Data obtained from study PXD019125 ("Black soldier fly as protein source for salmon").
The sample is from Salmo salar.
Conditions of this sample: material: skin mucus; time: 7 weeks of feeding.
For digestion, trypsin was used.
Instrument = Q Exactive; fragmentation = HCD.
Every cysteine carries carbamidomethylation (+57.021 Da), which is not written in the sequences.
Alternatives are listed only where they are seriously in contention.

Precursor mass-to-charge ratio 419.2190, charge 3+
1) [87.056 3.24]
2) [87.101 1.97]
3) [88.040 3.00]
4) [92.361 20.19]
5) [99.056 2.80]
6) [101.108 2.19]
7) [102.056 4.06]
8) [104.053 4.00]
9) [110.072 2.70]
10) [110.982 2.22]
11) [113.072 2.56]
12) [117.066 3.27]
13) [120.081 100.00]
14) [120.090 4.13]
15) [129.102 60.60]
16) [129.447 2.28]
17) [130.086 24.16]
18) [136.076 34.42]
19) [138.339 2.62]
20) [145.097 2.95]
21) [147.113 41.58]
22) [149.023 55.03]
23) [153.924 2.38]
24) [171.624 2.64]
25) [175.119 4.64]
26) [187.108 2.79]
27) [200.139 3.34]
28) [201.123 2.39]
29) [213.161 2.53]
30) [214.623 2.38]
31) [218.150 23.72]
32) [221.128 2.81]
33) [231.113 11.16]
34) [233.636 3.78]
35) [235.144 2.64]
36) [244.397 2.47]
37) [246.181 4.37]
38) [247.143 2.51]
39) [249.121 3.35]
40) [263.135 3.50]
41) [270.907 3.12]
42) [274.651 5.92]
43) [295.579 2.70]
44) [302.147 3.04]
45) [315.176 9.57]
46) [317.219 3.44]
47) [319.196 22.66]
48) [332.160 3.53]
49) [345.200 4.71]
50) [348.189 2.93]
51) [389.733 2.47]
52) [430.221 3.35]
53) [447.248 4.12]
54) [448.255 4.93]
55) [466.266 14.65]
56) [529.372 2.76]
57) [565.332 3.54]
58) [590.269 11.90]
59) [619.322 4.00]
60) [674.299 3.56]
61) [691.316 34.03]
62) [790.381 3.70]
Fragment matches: 87.06 -> imm. N; 88.04 -> imm. D; 101.11 -> imm. K; 120.08 -> imm. F; 129.10 -> y1-H2O+; 130.09 -> y1-NH3+; 147.11 -> y1+; 200.14 -> y2-H2O+; 201.12 -> y2-NH3+; 218.15 -> y2+; 221.13 -> internal-FT-CO; 231.11 -> internal-FT-H2O; 233.64 -> y4++; 247.14 -> internal-VF; 249.12 -> internal-FT; 315.18 -> b3+; 319.20 -> y3+; 348.19 -> internal-VFT; 448.26 -> y4-H2O+; 466.27 -> y4+; 565.33 -> y5+; 691.32 -> b6+; 790.38 -> b7+
Call: TGRNFDVFTAK, probability 99%
PTMs: none
Mass error: -0.4 ppm
Share of listed intensity explained: 62%
Bond coverage: 6 of 10
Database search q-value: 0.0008
From protein: Cystatin-B (CYTB, B5X6W2)
Organism: Salmo salar
Order taken from the database: T1-R3, N4-D6